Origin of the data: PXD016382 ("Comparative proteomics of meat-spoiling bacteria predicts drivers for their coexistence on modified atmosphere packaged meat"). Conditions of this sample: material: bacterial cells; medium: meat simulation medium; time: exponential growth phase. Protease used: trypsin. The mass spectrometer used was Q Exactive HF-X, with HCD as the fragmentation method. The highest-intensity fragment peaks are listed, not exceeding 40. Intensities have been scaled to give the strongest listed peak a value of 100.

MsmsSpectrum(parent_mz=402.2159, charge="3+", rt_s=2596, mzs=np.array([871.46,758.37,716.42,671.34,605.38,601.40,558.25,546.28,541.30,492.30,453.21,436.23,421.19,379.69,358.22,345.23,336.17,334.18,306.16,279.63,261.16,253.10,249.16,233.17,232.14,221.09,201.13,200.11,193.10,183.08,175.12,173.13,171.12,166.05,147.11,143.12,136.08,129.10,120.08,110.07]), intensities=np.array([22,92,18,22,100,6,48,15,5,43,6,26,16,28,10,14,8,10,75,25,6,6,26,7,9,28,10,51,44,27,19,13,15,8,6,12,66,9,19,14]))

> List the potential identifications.
LGYISIHDMR
Match confidence: 99%

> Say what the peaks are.
imm H (110.07), imm Y (136.08), a2 (143.12), b2 (171.12), internal-IS-CO (173.13), y1 (175.12), internal-GY-CO (193.10), internal-IS (201.13), internal-GY (221.09), internal-HD (253.10), y4++ (279.63), y2 (306.16), b3 (334.18), y5++ (336.17), y6++ (379.69), y3 (421.19), y7++ (436.23), internal-SIHD (453.21), y9++ (546.28), y4 (558.25), y5 (671.34), y6 (758.37), y7 (871.46)